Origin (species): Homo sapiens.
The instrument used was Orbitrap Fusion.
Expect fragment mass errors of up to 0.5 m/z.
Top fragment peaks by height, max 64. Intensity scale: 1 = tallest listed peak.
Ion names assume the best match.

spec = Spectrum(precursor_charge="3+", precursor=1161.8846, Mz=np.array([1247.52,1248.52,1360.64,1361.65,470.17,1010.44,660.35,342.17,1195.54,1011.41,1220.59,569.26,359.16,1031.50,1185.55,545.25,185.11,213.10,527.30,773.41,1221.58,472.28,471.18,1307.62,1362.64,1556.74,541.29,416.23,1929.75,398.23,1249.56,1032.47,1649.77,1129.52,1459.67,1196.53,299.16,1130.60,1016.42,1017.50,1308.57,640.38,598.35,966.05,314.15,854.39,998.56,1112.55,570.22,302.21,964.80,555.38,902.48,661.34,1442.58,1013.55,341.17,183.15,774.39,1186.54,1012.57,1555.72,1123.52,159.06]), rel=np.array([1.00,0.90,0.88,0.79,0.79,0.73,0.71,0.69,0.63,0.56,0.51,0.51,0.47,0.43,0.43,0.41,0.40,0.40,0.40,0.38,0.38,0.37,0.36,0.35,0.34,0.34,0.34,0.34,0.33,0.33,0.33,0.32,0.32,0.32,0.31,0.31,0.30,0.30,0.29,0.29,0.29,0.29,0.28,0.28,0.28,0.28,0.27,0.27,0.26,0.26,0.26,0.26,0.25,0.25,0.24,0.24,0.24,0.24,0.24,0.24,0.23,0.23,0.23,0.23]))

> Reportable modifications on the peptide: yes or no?
Yes, it has a heavy SILAC label on K31.

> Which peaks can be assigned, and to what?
{"y2 +FK[+8.0142]": 302.21, "y5 +DEN": 660.35, "y7 +EI": 902.48, "y8 +E": 1031.50, "y10 +SE": 1247.52, "y11 +L": 1360.64, "y12 +V": 1459.67, "y16²⁺": 964.80, "b2 +SA": 159.06, "b10": 1016.42, "b11 +I": 1129.52, "b15": 1555.72, "b4-H2O": 299.16, "b7-H2O": 640.38, "b10-H2O": 998.56, "b11-NH3": 1112.55, "y3-H2O or b5-H2O": 398.23, "y3 or b5": 416.23, "b6-H2O or y4-H2O": 527.30, "y4 or b6": 545.25, "y6 or b8": 773.41, "y5 iso1": 661.34, "y8 iso1": 1032.47, "y10 iso1": 1248.52, "y11 iso1": 1361.65}

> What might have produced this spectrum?
SAGTVELDDQIQANLPDEQVLSEEEIDENFK[+8.0142]
Match confidence: near certain

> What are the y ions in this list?
y2, y5, y7, y8, y10, y11, y12 and y16.

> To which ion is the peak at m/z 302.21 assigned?
The peak at m/z 302.21 is the ion y2, which here means the last 2 residues (FK), charge 1+.